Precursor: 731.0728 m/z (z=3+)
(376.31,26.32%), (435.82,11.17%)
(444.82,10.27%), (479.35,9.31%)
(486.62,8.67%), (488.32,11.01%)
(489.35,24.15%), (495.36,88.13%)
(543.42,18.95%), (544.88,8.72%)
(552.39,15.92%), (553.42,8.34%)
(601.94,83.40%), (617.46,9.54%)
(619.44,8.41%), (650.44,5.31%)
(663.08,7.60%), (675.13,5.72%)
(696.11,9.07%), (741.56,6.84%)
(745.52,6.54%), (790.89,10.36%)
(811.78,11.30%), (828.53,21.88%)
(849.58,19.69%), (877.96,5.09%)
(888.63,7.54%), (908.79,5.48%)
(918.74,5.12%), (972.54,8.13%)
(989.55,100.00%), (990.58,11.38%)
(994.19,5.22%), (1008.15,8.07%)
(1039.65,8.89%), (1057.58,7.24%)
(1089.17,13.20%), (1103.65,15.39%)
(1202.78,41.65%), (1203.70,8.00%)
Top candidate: [+229.1629]-PLLSTFSQVPGSENEK[+229.1629] (prob. 0.90)
Modified residues: a TMT 6/10/11-plex tag on the N-terminus and a TMT 6/10/11-plex tag on K16
Precursor mass error: +1.3 ppm
Share of listed intensity explained: 69%
Cleavages seen: 7 of 15
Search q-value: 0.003
Protein: THO complex subunit 1 (THOC1, Q96FV9)
Protein positions: 32-47
Taxon: Homo sapiens
Measured neutral mass: 2190.197 Da
Residues whose order the peaks leave open: P1-T5, S7-Q8, G11-E13, N14-E15
What each peak is: y(7) 989.55; y(7)²⁺ 495.36; b(9)²⁺ 601.94; b(9) 1202.78; y(1) 376.31; b(8)-H2O²⁺ 543.42; b(8)²⁺ 552.39; b(8) 1103.65; y(7) isotope 990.58; y(2)-NH3 or b(7)²⁺ 488.32; b(6)²⁺ 444.82; y(8)²⁺ 544.88; y(3) 619.44; y(7)-NH3 972.54; b(9) isotope 1203.70; b(6) 888.63; b(5) 741.56; b(15)²⁺ 908.79; b(10)²⁺ 650.44

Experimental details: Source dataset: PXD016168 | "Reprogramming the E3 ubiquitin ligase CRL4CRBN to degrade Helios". Sample origin: Homo sapiens. Recorded for this sample: run type: fraction series; strain: Jurkat; material: cells; health: T-cell acute lymphoblastic leukemia cell line; time: 4 hours; tmt channels: vehicle (DMSO) x3, ALV1 1 µM, ALV2 1 µM; fraction: 22. Protease: trypsin. Instrument used: Orbitrap Fusion Lumos. Fragmentation used: CID. The fragment scans are low resolution (about ±0.5 m/z).